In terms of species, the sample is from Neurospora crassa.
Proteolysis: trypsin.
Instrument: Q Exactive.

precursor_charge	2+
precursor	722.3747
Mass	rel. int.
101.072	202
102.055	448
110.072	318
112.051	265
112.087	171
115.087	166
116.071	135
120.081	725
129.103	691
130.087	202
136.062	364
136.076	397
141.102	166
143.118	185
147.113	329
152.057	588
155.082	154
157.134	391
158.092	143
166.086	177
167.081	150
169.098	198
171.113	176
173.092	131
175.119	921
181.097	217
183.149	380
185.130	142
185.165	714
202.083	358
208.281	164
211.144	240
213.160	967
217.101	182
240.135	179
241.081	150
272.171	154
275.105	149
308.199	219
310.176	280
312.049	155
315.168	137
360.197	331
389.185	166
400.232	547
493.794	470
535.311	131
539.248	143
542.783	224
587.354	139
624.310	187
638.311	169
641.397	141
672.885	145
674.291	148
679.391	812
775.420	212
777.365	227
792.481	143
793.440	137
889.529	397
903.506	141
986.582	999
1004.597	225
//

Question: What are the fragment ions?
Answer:
y9-H3PO4	986.582
b2	213.160
y1	175.119
y6-H3PO4	679.391
a2	185.165
y3	400.232
y9-H3PO4^2+	493.794
y8-H3PO4	889.529
b3	360.197
y6	777.365
y9^2+	542.783
internal PPL	308.199
imm(Q)	101.072
imm(R-NH3)	112.087
y6^2+	389.185
y7-H3PO4	792.481
y1-NH3	158.092

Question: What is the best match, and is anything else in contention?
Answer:
1. LVM[+15.9949]PPLPLS[+79.9663]PQR 99%

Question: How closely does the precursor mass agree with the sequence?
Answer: Error -0.6 ppm vs. calculated m/z 722.3751.